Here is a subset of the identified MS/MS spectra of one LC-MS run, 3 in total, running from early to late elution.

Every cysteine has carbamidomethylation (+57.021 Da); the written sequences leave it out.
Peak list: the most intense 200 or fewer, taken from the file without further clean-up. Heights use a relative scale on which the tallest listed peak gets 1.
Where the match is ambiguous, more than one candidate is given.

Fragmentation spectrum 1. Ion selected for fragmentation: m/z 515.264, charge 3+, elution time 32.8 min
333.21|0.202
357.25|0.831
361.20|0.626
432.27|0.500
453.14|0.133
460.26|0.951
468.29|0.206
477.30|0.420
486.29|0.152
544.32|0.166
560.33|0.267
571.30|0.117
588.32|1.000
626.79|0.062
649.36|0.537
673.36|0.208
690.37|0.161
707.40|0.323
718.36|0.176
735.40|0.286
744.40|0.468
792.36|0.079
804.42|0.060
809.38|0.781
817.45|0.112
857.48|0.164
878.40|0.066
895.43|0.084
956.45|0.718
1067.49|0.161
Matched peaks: 357.25 -> y3, 361.20 -> b3, 432.27 -> a4, 453.14 -> CYE internal, 460.26 -> b4, 468.29 -> y4-H2O, 486.29 -> y4, 560.33 -> a5, 571.30 -> b5-NH3, 588.32 -> b5, 649.36 -> y5, 707.40 -> a6, 718.36 -> b6-NH3, 735.40 -> b6, 792.36 -> y6-NH3, 809.38 -> y6, 878.40 -> b7-NH3, 895.43 -> b7, 956.45 -> y7, 1067.49 -> y8-NH3
Best candidate: RGFVQFCYEPIK (99%)
Explained intensity: 80%; Backbone bonds with an ion: 7 of 11

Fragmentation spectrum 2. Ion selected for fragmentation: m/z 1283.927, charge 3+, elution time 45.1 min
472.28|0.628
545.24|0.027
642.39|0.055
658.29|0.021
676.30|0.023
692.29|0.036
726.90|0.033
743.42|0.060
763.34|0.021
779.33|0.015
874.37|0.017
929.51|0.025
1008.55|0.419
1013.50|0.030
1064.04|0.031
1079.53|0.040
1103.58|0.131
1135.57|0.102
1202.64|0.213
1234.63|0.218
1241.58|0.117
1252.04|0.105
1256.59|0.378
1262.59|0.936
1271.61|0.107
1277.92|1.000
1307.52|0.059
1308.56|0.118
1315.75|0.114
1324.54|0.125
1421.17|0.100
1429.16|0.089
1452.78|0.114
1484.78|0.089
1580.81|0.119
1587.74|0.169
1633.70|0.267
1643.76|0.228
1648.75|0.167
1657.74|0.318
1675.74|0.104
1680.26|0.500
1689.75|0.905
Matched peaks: 472.28 -> y4, 545.24 -> b5-H2O, 642.39 -> y6, 692.29 -> b6, 726.90 -> y13^2, 743.42 -> y7, 779.33 -> b7, 929.51 -> y8, 1103.58 -> y10, 1202.64 -> y11, 1262.59 -> parent-CH4SO^3, 1277.92 -> parent-H2O^3, 1307.52 -> b12-NH3, 1315.75 -> y12, 1324.54 -> b12, 1421.17 -> y26^2, 1452.78 -> y13, 1689.75 -> b31^2
Best candidate: EM[+15.9949]SKAESETGEEGPM[+15.9949]VTESDIQHIVSSWTGIPVEK (90%)
Explained intensity: 55%; Backbone bonds with an ion: 12 of 34

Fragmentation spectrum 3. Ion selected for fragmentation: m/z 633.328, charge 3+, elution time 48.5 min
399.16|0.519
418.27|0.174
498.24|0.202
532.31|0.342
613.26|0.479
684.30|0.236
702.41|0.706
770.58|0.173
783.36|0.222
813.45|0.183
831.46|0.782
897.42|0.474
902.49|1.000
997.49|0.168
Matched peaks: 418.27 -> y4, 498.24 -> PWDV internal, 532.31 -> y5, 613.26 -> PWDVD internal, 702.41 -> y7, 813.45 -> y8-H2O, 831.46 -> y8, 897.42 -> b8, 902.49 -> y9
Best candidate: VNPWDVDAVAEAVNSALK (90%)
Explained intensity: 77%; Backbone bonds with an ion: 6 of 17

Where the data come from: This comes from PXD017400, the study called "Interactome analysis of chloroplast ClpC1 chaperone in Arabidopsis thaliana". Source species: Arabidopsis thaliana. The sample: material: rosette leaf, StrepTactin affinity eluate. The proteins were cleaved with trypsin. MS instrument: Q Exactive.